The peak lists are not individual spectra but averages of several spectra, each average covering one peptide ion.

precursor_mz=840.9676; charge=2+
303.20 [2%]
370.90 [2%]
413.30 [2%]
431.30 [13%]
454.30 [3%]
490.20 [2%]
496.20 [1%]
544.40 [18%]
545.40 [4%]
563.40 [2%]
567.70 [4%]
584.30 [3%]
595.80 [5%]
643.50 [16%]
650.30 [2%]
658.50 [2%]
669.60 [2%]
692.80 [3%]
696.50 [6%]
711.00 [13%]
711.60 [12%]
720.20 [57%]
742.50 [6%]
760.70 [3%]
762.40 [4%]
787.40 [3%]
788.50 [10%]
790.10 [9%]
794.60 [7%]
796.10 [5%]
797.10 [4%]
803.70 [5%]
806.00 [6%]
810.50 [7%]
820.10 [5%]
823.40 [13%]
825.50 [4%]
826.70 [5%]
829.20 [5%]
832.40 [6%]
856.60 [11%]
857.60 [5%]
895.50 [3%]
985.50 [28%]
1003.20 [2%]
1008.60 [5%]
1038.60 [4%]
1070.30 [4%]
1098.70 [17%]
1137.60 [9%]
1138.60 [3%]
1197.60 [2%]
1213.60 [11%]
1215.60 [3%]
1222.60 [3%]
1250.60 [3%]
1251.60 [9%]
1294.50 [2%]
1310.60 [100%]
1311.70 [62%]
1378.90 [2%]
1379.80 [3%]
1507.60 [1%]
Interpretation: IEKPDIENVVIQQR, very high
Mods: none
Explained intensity: 68%
Bonds covered: 11 of 13
Source protein: Uncharacterized protein C13G7.11 (SPAC13G7.11, Q10275)
Residues: 205-218
Matched peaks:
303.20 → y2
431.30 → y3
544.40 → y4
643.50 → y5
742.50 → y6
856.60 → y7
985.50 → y8
1098.70 → y9
1213.60 → y10
1310.60 → y11
720.20 → y12++
696.50 → b6
825.50 → b7
1038.60 → b9
1137.60 → b10
1378.90 → b12
413.30 → y3-H2O
711.00 → y12-H2O++
545.40 → y4 iso1
857.60 → y7 iso1
1138.60 → b10 iso1
1311.70 → y11 iso1

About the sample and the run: Organism of origin: Schizosaccharomyces pombe. Precursor fragmentation: CID. MS2 resolution: low (0.5 m/z tolerance).